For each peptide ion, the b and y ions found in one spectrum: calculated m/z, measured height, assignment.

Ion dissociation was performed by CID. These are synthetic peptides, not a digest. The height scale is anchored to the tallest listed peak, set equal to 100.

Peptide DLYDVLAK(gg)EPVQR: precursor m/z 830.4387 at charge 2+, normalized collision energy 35
BEGIN PEAKS
303.178 / 5 [y2+]
392.182 / 7 [b3+]
402.246 / 2 [y3+]
471.262 / 3 [y7++]
499.299 / 100 [y4+]
507.209 / 18 [b4+]
527.804 / 2 [y8++]
577.338 / 3 [y9++]
606.277 / 27 [b5+]
628.341 / 82 [y5+]
629.819 / 14 [b10++]
634.852 / 8 [y10++]
716.383 / 14 [y11++]
719.361 / 28 [b6+]
790.398 / 38 [b7+]
870.479 / 74 [y6+]
941.516 / 96 [y7+]
1032.536 / 30 [b8+]
1054.600 / 67 [y8+]
1153.669 / 9 [y9+]
1161.579 / 31 [b9+]
1268.696 / 6 [y10+]
1357.700 / 5 [b11+]
1485.758 / 8 [b12+]
END PEAKS

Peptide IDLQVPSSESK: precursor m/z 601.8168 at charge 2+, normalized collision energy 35
BEGIN PEAKS
229.118 / 4 [b2+]
234.145 / 2 [y2+]
342.202 / 6 [b3+]
470.261 / 11 [b4+]
487.761 / 20 [y9++]
537.251 / 2 [y5+]
569.329 / 46 [b5+]
634.304 / 100 [y6+]
733.373 / 34 [y7+]
861.431 / 15 [y8+]
969.489 / 2 [b9+]
974.515 / 8 [y9+]
1089.542 / 3 [y10+]
END PEAKS

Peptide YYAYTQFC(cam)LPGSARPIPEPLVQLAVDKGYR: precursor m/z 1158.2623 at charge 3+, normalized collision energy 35
BEGIN PEAKS
398.171 / 3 [b3+]
523.299 / 15 [y4+]
561.234 / 1 [b4+]
638.326 / 2 [y5+]
662.282 / 1 [b5+]
679.893 / 5 [y12++]
737.394 / 2 [y6+]
790.341 / 2 [b6+]
792.941 / 5 [y14++]
808.431 / 5 [y7+]
898.009 / 3 [y16++]
921.515 / 4 [y8+]
937.409 / 3 [b7+]
976.060 / 7 [y17++]
1011.578 / 5 [y18++]
1049.574 / 22 [y9+]
1055.094 / 2 [y19++]
1083.605 / 8 [y20++]
1097.440 / 1 [b8+]
1132.131 / 100 [y21++]
1148.642 / 2 [y10+]
1188.674 / 18 [y22++]
1210.524 / 5 [b9+]
1212.606 / 2 [b21++]
1268.689 / 38 [y23++]
1333.178 / 3 [b23++]
1342.223 / 40 [y24++]
1358.779 / 6 [y12+]
1368.696 / 1 [b24++]
1406.252 / 19 [y25++]
1456.776 / 34 [y26++]
1475.744 / 2 [b26++]
1538.308 / 13 [y27++]
1539.792 / 7 [b27++]
1573.826 / 11 [y28++]
1584.874 / 6 [y14+]
1649.834 / 1 [b29++]
1678.768 / 2 [b14+]
1795.011 / 1 [y16+]
1888.905 / 3 [b16+]
END PEAKS

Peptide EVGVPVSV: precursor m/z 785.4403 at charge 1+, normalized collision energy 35
BEGIN PEAKS
385.208 / 3 [b4+]
401.239 / 100 [y4+]
482.261 / 3 [b5+]
557.329 / 6 [y6+]
581.329 / 13 [b6+]
668.361 / 12 [b7+]
END PEAKS

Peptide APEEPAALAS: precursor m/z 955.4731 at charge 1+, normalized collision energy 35
BEGIN PEAKS
427.182 / 2 [b4+]
524.235 / 5 [b5+]
529.298 / 23 [y6+]
595.272 / 10 [b6+]
658.341 / 4 [y7+]
666.309 / 20 [b7+]
779.393 / 74 [b8+]
787.383 / 1 [y8+]
850.430 / 100 [b9+]
884.436 / 3 [y9+]
END PEAKS